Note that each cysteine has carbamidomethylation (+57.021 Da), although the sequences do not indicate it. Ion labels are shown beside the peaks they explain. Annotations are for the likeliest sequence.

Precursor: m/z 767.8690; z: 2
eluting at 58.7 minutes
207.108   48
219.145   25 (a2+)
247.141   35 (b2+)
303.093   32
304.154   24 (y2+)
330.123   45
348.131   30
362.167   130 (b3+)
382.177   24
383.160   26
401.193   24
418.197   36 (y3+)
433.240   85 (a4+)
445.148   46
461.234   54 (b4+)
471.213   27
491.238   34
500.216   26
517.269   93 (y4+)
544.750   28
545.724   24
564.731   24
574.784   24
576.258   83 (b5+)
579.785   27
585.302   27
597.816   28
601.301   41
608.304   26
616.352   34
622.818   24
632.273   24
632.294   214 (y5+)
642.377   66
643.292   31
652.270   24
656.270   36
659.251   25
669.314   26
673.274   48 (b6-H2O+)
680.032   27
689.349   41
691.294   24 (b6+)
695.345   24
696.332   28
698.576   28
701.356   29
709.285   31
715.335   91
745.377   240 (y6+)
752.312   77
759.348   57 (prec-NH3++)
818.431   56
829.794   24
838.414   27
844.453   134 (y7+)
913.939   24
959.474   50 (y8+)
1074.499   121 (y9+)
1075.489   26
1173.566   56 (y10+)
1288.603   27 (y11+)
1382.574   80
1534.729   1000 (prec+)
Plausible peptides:
1. FVDVDDVIDVNER 99%
Modifications: none | Formula: C66H103N17O25 | Theoretical neutral mass: 1533.7311 Da | Mass error: -5.0 ppm | Explained intensity: 63% | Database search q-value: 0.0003 | Specificity: one end was not made by the enzyme | Order not fixed by the main ion series: F1-V2, E12-R13

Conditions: For digestion, trypsin was used.